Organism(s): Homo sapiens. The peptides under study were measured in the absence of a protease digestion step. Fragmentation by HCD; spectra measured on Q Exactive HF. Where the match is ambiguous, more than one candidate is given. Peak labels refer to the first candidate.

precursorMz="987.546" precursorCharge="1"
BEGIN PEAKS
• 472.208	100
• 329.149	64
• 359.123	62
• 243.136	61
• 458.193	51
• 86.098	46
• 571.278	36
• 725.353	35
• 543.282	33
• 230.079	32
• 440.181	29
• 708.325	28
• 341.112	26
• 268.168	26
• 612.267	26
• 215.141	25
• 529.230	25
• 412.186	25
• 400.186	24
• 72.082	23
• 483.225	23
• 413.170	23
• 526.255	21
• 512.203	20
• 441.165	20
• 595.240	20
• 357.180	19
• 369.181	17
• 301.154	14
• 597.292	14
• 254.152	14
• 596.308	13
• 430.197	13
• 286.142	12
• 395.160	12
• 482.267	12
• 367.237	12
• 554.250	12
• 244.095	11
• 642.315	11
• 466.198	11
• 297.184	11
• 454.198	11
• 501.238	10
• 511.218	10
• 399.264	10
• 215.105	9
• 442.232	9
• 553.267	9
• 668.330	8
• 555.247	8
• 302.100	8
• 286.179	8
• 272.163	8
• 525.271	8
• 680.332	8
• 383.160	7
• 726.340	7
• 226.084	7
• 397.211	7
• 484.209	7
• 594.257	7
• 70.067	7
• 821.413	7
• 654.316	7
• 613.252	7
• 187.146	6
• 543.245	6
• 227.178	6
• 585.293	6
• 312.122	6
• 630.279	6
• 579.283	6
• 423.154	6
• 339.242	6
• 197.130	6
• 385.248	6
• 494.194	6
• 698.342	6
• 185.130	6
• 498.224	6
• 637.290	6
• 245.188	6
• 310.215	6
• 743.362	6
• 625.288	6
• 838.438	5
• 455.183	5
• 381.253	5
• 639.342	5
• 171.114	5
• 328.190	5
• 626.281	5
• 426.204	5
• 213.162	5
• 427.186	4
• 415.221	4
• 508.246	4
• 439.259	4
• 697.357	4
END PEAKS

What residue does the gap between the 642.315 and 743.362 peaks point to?
gap=101.047; residue=threonine (T); residue mass=101.048

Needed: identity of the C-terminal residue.
Leucine or isoleucine, L/I.

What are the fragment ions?
245.188,y2
243.136,b2
357.180,b3
472.208,b4
571.278,b5
642.315,b6
743.362,b7
227.178,y2-H2O
399.264,y4-H2O
454.198,b4-H2O
455.183,b4-NH3
553.267,b5-H2O
554.250,b5-NH3
625.288,b6-NH3
725.353,b7-H2O
726.340,b7-NH3
838.438,b8-H2O
215.141,a2
543.282,a5
254.152,int. VAT-H2O
268.168,int. ATI-H2O
272.163,int. VAT
286.142,int. DVA
286.179,int. ATI
329.149,int. NDV
341.112,int. END-H2O
359.123,int. END
385.248,int. VATI
400.186,int. NDVA
458.193,int. ENDV
72.082,imm V
86.098,imm L/I
555.247,b5-NH3 13C
626.281,b6-NH3 13C

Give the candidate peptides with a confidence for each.
IENDVATIL - 99%

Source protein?
Actin-binding protein WASF1 (WASF1, Q92558), residues 527 to 535.

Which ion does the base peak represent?
m/z: 472.208 | Ion: b4 | Description: the first 4 residues (IEND), charge 1+

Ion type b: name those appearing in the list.
b2, b3, b4, b5, b6 and b7.

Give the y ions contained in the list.
y2.